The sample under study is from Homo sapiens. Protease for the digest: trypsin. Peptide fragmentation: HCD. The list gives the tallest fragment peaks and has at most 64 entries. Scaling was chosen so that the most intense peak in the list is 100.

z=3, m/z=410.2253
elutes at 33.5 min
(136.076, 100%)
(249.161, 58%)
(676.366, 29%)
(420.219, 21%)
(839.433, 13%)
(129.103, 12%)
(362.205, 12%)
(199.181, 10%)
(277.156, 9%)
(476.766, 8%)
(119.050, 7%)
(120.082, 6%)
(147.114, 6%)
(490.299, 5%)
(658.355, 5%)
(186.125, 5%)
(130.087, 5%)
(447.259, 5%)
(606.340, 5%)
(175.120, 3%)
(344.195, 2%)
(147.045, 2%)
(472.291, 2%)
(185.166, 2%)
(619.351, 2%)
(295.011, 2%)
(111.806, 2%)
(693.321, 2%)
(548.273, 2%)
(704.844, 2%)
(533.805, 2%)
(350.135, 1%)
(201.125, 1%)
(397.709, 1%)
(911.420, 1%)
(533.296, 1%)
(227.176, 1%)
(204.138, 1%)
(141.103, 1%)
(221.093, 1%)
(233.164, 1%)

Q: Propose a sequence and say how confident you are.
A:
#1 YLLYGEKGTGK | very strong

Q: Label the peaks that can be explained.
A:
y1 147.114
y2 204.138
y4 362.205
y5 490.299
y6 619.351
y7 676.366
y8 839.433
y8^2 420.219
y9^2 476.766
y10^2 533.296
b2 277.156
y1-H2O 129.103
y1-NH3 130.087
y2-H2O 186.125
y4-H2O 344.195
y5-H2O 472.291
y7-H2O 658.355
a2 249.161
int(LL-CO) 199.181
int(YG) 221.093
int(LL) 227.176
int(YGE) 350.135
int(LLYG) 447.259
Y immonium 136.076

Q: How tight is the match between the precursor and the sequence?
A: The calculated m/z is 410.2239, so the error is +3.4 ppm.